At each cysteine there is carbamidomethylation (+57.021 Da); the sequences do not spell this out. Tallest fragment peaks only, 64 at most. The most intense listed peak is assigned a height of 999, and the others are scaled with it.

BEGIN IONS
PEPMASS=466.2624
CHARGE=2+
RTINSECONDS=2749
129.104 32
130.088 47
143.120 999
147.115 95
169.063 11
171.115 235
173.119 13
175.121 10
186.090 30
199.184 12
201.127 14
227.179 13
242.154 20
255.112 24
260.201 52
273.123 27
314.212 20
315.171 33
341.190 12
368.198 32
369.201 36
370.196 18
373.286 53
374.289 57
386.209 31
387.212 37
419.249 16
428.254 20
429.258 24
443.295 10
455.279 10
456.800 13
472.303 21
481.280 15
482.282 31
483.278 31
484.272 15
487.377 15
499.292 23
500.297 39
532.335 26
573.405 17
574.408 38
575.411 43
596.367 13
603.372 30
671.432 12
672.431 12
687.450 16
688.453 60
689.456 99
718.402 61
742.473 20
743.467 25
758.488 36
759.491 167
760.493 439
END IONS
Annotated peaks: 175.121 (y1 +R); 419.249 (y3 +MI); 532.335 (y4 +L); 603.372 (y5 +A); 718.402 (y6 +D)
Peptide call: GGVDALMIR (probable)
Molecular formula: C39H70N12O12S | Calculated mass: 930.4957 Da | Precursor mass error: +15.6 ppm | Protein match: Quinol oxidase subunit 1 (qoxB, A0A2X0QZM3) | Measured neutral mass: 930.510 Da | Order taken from the database: G1-V3, M7-I8

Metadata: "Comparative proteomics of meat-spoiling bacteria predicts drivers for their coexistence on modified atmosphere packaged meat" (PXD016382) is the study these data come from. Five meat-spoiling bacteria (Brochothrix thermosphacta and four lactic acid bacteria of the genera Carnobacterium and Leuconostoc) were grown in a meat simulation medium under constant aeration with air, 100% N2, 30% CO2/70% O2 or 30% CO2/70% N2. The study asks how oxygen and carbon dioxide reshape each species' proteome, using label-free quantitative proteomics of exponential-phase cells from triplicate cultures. Experimental condition: material: bacterial cells; medium: meat simulation medium; time: exponential growth phase. Enzyme: trypsin. These are HCD spectra acquired on Q Exactive HF-X.